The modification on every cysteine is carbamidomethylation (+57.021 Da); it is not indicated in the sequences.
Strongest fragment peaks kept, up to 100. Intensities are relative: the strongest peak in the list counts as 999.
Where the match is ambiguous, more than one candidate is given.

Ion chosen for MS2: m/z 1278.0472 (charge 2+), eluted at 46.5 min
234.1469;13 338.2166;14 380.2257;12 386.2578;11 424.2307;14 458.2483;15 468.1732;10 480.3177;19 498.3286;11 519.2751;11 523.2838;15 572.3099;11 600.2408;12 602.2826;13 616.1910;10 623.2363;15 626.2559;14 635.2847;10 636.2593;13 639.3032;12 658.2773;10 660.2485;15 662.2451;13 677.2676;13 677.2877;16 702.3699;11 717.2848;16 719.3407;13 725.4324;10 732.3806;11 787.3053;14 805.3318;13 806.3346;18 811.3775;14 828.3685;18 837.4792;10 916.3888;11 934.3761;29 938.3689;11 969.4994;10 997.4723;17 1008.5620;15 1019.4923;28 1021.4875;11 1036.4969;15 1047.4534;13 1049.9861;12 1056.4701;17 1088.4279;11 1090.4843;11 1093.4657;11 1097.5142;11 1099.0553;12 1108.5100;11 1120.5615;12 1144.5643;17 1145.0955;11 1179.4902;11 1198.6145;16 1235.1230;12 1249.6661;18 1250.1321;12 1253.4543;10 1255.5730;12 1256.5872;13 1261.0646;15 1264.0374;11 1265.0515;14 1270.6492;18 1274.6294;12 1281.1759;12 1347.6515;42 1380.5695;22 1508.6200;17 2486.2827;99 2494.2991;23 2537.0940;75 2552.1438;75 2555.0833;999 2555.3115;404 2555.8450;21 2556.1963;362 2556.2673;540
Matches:
* GTICNMGAEIGATTSTFGYDDSMR, 0.90
Modifications: only the fixed ones | Elemental formula: C104H163N29O40S3 | Monoisotopic mass: 2554.0774 Da | Precursor mass error: +0.9 ppm | Share of listed intensity explained: 32% | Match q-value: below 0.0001 | Observed mass: 2554.080 Da
Peak annotations: 623.2363 (y5), 1380.5695 (y12), 1508.6200 (y14), 811.3775 (y15++), 677.2676 (b6), 805.3318 (b8), 934.3761 (b9), 1047.4534 (b10), 660.2485 (b6-NH3), 2555.0833 (precursor)

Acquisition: The sample was sourced from Chryseobacterium nematophagum. The sample was digested using trypsin. The spectra were recorded on timsTOF HT.